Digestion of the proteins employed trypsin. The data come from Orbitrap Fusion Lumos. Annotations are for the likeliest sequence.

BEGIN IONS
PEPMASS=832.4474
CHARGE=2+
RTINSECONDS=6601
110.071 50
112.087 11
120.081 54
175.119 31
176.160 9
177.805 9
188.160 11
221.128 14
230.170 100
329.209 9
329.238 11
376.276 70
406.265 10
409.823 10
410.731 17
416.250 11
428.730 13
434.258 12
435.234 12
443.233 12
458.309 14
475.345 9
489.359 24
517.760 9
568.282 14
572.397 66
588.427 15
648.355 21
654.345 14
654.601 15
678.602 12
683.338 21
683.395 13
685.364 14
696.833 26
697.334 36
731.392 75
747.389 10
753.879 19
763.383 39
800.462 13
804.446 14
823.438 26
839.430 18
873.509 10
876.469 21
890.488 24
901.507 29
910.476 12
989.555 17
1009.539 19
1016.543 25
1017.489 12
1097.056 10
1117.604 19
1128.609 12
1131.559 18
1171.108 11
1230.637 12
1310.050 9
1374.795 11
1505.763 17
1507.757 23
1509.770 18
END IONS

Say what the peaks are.
230.170 -> intact tag, 120.081 -> imm. F, 763.383 -> b5, 175.119 -> y1, 901.507 -> y8, 823.438 -> precursor-18(2+), 1016.543 -> y9, 876.469 -> b6, 648.355 -> b4, 1117.604 -> b8, 1131.559 -> y10, 989.555 -> b7, 1230.637 -> y11, 434.258 -> b2, 416.250 -> b2-18, 112.087 -> imm. R-17, 406.265 -> a2

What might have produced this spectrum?
(tmt)-GFVDDIIQPSSTR
Estimated confidence: very high, 99%
Alternatives: nothing close